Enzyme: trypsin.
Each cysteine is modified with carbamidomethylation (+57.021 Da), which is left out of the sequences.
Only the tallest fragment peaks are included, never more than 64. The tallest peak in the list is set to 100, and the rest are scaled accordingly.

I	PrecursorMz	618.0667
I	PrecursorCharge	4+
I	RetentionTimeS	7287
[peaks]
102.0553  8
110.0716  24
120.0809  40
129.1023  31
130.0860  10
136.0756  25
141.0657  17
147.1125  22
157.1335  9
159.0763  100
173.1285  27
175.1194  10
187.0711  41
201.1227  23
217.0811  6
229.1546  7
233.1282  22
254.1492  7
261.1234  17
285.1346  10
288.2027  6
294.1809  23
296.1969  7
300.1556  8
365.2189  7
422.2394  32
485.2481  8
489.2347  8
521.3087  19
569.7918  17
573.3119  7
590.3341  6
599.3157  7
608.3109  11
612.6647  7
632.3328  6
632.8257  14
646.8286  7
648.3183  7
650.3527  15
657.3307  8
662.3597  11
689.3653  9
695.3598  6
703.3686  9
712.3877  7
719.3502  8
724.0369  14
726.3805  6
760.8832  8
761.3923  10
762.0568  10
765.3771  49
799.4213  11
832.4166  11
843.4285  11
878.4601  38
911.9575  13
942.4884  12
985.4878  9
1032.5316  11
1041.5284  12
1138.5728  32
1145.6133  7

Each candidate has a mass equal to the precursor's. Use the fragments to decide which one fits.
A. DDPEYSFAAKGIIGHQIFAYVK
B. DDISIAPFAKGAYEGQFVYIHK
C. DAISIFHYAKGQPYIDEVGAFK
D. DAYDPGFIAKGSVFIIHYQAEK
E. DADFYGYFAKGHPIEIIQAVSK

Choice C, DAISIFHYAKGQPYIDEVGAFK. b and y ion matches: 1 for A, 2 for B, 20 for C, 2 for D and 2 for E.

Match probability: 0.99
Explained peaks: [(147.11, "y1"), (294.18, "y2"), (365.22, "y3"), (422.24, "y4"), (521.31, "y5"), (650.35, "y6"), (765.38, "y7"), (878.46, "y8"), (1041.53, "y9"), (1138.57, "y10"), (569.79, "y10++"), (726.38, "y13++"), (843.43, "y15++"), (911.96, "y16++"), (608.31, "y16+++"), (985.49, "y17++"), (657.33, "y17+++"), (724.04, "y19+++"), (187.07, "b2"), (300.16, "b3"), (129.10, "y1-H2O"), (130.09, "y1-NH3"), (159.08, "a2"), (173.13, "int. IS-CO"), (201.12, "int. IS"), (233.13, "int. PY-CO"), (261.12, "int. PY"), (285.13, "int. FH"), (485.25, "int. SIFH"), (489.23, "int. PYID"), (102.06, "imm. E"), (110.07, "imm. H"), (120.08, "imm. F"), (136.08, "imm. Y")]
Probably co-isolated: RLDVDITELHSWITR, 3+, precursor 618.67. Ions: y1 175.12, b5 599.32, y5 662.36, y6 799.42, b8 942.49